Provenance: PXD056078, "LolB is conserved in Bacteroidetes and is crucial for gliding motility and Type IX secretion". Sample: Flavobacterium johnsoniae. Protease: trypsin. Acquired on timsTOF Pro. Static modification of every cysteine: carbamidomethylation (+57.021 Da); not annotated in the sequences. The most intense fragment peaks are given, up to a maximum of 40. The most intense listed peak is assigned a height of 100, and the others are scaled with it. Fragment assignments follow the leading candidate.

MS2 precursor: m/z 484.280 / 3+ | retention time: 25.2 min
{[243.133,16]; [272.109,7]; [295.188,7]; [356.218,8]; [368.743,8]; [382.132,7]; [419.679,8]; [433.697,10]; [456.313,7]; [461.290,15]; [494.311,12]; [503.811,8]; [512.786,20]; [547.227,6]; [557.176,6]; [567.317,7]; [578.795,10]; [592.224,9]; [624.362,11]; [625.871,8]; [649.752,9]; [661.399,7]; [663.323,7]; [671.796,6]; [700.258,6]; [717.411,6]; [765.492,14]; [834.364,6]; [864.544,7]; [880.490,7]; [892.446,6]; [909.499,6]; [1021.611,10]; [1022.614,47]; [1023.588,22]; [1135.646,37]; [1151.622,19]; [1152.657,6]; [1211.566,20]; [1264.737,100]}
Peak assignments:
m/z 461.290: y8++
m/z 494.311: y4
m/z 567.317: y10-H2O++
m/z 624.362: y11-NH3++
m/z 864.544: y7
m/z 1022.614: y9
m/z 1151.622: y10
m/z 1264.737: y11
Possible peptides:
- SVLETGEIKLHPK (very likely, 90%)
PTMs: none
Backbone bonds with an ion: 6 of 12
Source protein: Valine--tRNA ligase (valS, A5FHM0)
Protein positions: 372-384
Taxon: Flavobacterium johnsoniae
Residues the ladder does not order: S1-V2, E7-K9, L10-K13